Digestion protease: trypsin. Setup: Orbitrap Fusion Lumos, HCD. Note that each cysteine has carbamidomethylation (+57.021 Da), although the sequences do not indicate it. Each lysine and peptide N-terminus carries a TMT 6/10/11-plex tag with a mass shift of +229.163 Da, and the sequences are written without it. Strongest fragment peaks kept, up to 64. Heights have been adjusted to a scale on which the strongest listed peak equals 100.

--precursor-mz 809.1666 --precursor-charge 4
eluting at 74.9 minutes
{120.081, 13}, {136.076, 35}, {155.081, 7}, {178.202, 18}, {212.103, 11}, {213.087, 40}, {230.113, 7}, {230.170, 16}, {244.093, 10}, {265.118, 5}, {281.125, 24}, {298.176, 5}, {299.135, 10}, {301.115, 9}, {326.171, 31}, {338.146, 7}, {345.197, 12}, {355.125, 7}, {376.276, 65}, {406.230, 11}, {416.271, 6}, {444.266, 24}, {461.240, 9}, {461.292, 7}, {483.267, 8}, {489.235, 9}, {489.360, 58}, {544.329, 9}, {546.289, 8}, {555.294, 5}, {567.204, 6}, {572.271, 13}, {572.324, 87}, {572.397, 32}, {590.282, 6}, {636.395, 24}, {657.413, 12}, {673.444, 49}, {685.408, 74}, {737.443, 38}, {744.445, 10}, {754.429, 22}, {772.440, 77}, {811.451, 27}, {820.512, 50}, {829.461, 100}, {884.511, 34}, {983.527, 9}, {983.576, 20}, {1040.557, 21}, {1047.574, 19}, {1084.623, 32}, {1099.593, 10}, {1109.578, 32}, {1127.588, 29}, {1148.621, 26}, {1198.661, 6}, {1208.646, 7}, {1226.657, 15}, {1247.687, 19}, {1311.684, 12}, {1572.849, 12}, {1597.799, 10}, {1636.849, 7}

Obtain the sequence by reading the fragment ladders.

Neutral precursor mass: 3232.637 Da, from m/z 809.1666 at charge 4+.

In the y series, reading runs from the C-terminus and begins at water plus a proton (19.018):
y1 376.276: +357.258 = K(+229.16)
y2 489.360: +113.084 = L/I
y3 636.395: +147.035 = M(+15.99)
y4 737.443: +101.048 = T
y5 884.511: +147.068 = F
y6 1047.574: +163.063 = Y
y7 1148.621: +101.047 = T
y8 1311.684: +163.063 = Y
y(n) 1636.849: +325.165 = a stretch that the mass alone does not identify
Subtract the last y ion from the whole peptide (MH+): 1596.80 = a stretch that the mass alone does not identify

b ladder (N-terminus first), start = proton (1.007):
b1 345.197: +344.190 = D with the terminal +229.16
b2 444.266: +99.069 = V
b3 572.324: +128.058 = Q
b4 685.408: +113.084 = L/I
b5 772.440: +87.032 = S
b6 829.461: +57.021 = G
b8 983.527: +154.066 = a gap that fits G + P (order open)
b9 1040.557: +57.030 = G
b10 1127.588: +87.031 = S
b11 1226.657: +99.069 = V
b(n) 1597.799: +371.142 = a stretch that the mass alone does not identify

Combined: DVQLSG{154.066}GSV{371.142}{325.165}YTYFTM[Oxidation]LK. These steps give only the mass of each gap. L stands for leucine or isoleucine, which have the same mass.

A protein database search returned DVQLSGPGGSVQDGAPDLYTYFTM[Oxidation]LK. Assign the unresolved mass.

154.066 = PG (calculated 154.074)
371.142 = QDGA (calculated 371.144)
325.165 = PDL (calculated 325.164)
Total: 3232.637 Da calculated, 3232.637 Da from the precursor.

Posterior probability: 0.99
Fragment ions: 120.08 (Imm-F), 136.08 (Imm-Y), 155.08 (int. GP), 212.10 (int. GPG), 213.09 (int. PD), 230.17 (tag ion), 244.09 (int. QD), 265.12 (int. YT), 299.14 (int. SGPG), 301.12 (int. QDG), 326.17 (int. PDL), 345.20 (b_1+), 376.28 (y_1+), 416.27 (a_2+), 444.27 (b_2+), 489.24 (int. PDLY), 489.36 (y_2+), 544.33 (a_3+), 555.29 (b_3-NH3+), 572.32 (b_3+), 572.40 (y_3-CH4SO+), 590.28 (int. PDLYT), 636.40 (y_3+), 657.41 (a_4+), 673.44 (y_4-CH4SO+), 685.41 (b_4+), 737.44 (y_4+), 744.45 (a_5+), 754.43 (b_5-H2O+), 772.44 (b_5+), 811.45 (b_6-H2O+), 820.51 (y_5-CH4SO+), 829.46 (b_6+), 884.51 (y_5+), 983.53 (b_8+), 983.58 (y_6-CH4SO+), 1040.56 (b_9+), 1047.57 (y_6+), 1084.62 (y_7-CH4SO+), 1099.59 (a_10+), 1109.58 (b_10-H2O+), 1127.59 (b_10+), 1148.62 (y_7+), 1198.66 (a_11+), 1208.65 (b_11-H2O+), 1226.66 (b_11+), 1247.69 (y_8-CH4SO+), 1311.68 (y_8+), 1572.85 (y_11-CH4SO+), 1597.80 (b_15+), 1636.85 (y_11+)